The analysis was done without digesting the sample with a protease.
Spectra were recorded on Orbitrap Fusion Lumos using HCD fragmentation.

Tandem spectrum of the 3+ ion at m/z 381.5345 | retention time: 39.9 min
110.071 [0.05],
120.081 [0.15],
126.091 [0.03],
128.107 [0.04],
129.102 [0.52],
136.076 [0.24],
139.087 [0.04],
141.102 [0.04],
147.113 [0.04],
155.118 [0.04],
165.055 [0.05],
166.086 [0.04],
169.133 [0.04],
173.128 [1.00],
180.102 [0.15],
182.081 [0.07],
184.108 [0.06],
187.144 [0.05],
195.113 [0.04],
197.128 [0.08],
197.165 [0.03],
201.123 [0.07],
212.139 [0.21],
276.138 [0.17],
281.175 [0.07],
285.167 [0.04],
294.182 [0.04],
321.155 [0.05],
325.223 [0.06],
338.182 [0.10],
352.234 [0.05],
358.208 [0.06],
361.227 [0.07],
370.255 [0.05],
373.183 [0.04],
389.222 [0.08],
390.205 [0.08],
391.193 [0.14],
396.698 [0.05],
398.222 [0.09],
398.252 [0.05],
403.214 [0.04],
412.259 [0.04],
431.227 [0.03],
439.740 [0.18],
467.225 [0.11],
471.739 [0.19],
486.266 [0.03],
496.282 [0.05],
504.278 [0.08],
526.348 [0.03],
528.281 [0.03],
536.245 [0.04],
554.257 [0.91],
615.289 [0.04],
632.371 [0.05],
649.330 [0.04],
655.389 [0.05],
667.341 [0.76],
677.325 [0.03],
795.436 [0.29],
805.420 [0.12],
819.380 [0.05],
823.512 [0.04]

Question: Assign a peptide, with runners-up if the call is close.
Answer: SLM[Oxidation]KISERY (confidence 99%)

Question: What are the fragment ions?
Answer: a2 173.128 | y4 554.257 | y5 667.341 | y6 795.436 | imm. Y 136.076 | y7(2+) 471.739 | y7-CH4SO(2+) 439.740 | internal-M[Oxidation]K 276.138 | b7 805.420 | y3 467.225 | y2 338.182 | y6(2+) 398.222 | internal-LM[Oxidation]K 389.222 | b2 201.123 | y1 182.081 | y8-CH4SO(2+) 496.282 | y2-NH3 321.155 | b7(2+) 403.214 | b4-CH4SO 412.259 | y5-H2O 649.330 | y4-H2O 536.245 | internal-SER 373.183 | internal-ISER 486.266 | y8(2+) 528.281

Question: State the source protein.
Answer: Cytochrome P450 2A13 (CYP2A13, Q16696), residues 57 to 65 (shared; other genes: 1).

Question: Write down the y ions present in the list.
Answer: y1, y2, y3, y4, y5, y6, y7 and y8.

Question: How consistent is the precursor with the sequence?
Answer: The theoretical value, m/z 381.5340, yields a relative error of +1.3 ppm.

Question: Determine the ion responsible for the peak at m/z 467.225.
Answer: The peak at m/z 467.225 belongs to y3, i.e. the last 3 residues (ERY), charge 1+.